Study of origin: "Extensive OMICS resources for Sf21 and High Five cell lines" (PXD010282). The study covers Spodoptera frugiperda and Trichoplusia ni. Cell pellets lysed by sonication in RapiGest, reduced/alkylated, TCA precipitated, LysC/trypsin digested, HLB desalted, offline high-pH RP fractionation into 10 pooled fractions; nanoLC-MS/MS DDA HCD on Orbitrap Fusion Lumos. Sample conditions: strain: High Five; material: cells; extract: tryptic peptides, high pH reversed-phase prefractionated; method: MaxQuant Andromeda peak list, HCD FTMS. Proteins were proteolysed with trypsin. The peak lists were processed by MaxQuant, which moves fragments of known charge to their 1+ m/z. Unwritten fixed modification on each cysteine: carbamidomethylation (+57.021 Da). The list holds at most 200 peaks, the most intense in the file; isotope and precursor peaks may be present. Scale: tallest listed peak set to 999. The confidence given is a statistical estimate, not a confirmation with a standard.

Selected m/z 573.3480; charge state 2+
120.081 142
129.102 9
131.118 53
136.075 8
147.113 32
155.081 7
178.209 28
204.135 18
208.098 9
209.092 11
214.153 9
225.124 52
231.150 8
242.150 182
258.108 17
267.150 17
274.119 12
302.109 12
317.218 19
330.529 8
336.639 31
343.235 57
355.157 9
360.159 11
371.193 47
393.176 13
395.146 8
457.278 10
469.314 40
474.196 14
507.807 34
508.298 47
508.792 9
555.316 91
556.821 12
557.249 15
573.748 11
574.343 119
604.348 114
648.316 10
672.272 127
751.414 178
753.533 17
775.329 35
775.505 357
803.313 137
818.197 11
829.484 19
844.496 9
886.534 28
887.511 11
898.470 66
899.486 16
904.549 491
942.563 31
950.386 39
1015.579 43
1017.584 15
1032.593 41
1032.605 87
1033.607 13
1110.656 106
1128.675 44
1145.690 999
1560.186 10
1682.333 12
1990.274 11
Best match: LQEPILLLGK + a sodium ion in place of a proton (+21.982 Da) (site open)
Conf.: fairly confident, 90%
Observed mass: 1144.681 Da
Assigned peaks:
y1 147.113
y2 204.135
y3 317.218
y7 753.533
y8 904.549
y9 1032.605
b2 242.150
b3 393.176
b7 829.484
b8 942.563
y1-H2O 129.102
y8-H2O 886.534
y8-NH3 887.511
y9-NH3 1015.579
y9-H2O++ 507.807
y9-NH3++ 508.298
b2-NH3 225.124
a2 214.153
precursor 1145.690
y9 isotope 1033.607